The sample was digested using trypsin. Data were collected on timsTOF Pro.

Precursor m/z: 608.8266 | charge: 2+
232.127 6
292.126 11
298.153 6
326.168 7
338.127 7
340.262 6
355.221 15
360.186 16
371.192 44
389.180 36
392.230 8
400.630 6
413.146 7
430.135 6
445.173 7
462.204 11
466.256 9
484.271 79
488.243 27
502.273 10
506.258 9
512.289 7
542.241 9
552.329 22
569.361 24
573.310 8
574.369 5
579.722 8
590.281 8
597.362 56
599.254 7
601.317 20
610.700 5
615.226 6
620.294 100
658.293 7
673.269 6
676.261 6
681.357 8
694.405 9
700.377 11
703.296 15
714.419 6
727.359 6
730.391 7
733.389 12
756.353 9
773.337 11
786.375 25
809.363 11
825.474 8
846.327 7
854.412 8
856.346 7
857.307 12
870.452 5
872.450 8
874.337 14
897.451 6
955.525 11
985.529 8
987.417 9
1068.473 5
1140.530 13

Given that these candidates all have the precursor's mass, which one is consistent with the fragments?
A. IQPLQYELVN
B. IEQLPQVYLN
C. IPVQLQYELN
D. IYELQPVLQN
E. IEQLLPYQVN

E, peptide IEQLLPYQVN.

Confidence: confident, 98%
Labelled peaks: 232.127: y2 | 360.186: y3 | 371.192: b3 | 389.180: PYQ internal | 466.256: b4-H2O | 484.271: b4 | 569.361: a5 | 597.362: b5 | 620.294: y5 | 694.405: b6 | 733.389: y6 | 985.529: b8